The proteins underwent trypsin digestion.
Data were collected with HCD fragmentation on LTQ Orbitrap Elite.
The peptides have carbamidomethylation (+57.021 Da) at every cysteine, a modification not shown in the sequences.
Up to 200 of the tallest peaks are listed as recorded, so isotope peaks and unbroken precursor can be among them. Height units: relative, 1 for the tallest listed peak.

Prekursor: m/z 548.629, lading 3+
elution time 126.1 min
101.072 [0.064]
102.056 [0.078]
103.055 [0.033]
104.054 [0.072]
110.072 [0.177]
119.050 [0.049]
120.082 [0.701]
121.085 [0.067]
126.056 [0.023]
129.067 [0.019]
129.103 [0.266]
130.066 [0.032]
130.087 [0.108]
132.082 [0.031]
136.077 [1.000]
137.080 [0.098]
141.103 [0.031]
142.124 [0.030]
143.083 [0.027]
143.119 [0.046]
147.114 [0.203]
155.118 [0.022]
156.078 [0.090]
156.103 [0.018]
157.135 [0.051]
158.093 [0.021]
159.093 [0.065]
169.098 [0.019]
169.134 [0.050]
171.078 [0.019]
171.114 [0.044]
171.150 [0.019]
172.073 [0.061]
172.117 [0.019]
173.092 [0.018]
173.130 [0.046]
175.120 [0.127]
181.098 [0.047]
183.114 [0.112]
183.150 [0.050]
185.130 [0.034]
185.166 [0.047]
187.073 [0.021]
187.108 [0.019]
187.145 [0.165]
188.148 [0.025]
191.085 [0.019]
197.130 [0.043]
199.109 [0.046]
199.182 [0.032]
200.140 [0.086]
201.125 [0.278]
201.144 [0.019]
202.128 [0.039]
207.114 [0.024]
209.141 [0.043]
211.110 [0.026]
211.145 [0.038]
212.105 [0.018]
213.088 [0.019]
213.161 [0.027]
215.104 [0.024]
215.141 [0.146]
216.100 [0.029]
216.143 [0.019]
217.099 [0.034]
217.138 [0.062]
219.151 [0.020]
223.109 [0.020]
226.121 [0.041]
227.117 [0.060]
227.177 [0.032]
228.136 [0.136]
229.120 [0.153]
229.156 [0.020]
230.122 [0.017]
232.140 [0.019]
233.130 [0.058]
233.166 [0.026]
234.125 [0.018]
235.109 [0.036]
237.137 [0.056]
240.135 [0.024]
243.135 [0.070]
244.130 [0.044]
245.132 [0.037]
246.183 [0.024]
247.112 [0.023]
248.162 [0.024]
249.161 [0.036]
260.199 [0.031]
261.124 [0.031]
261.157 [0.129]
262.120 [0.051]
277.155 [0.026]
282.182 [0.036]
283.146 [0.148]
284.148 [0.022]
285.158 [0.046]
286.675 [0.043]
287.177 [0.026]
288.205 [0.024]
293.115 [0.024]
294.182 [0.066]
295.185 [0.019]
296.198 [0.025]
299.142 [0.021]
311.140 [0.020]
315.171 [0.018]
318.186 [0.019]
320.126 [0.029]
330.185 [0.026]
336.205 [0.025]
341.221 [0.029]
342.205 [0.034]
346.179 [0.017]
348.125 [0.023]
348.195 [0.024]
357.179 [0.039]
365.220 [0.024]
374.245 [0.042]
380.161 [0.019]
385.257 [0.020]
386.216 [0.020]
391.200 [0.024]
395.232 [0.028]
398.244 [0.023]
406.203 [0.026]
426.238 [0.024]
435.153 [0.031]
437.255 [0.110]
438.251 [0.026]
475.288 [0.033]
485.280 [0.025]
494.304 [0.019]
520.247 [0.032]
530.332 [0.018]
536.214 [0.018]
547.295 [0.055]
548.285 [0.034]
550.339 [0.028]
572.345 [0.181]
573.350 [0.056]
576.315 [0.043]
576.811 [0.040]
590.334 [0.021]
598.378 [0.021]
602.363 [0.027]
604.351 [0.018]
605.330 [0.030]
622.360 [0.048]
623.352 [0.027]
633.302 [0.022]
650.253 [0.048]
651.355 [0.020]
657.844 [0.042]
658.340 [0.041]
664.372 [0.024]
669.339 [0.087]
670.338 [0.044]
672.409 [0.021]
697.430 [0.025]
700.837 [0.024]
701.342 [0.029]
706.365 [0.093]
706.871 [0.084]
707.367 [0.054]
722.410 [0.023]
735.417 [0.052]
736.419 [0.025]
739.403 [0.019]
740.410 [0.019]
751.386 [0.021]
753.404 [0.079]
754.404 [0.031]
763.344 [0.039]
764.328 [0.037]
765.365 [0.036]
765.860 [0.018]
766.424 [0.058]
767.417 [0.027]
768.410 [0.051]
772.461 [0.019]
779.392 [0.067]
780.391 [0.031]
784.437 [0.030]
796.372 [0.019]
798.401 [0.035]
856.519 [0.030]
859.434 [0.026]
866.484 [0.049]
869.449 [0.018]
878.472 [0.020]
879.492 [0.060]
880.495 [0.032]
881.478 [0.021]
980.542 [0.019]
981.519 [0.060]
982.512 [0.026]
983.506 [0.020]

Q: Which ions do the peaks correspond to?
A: 102.056 = immonium E; 129.103 = y1-H2O; 130.087 = y1-NH3; 136.077 = immonium Y; 137.080 = immonium Y M+1; 147.114 = y1; 200.140 = a2; 201.144 = a2 M+1; 211.110 = b2-NH3; 228.136 = b2; 244.130 = y2-NH3; 261.157 = y2; 286.675 = y5++; 287.177 = y5++ M+1; 341.221 = b3; 357.179 = int(NLE); 374.245 = y3; 406.203 = int(LEY); 426.238 = int(PTIN); 475.288 = y4; 520.247 = int(NLEY); 572.345 = y5; 573.350 = y5 M+1; 735.417 = y6; 736.419 = y6 M+1

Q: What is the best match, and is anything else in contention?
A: {"INLEYYLYPTINK": 0.99}
Apparently also in the isolation window: LDLMQSFLK, 2+, precursor 547.80. Ions: 229.120 = b2; 260.199 = y2; 342.205 = b3; 494.304 = y4; 622.360 = y5; 753.404 = y6; 866.484 = y7; 981.519 = y8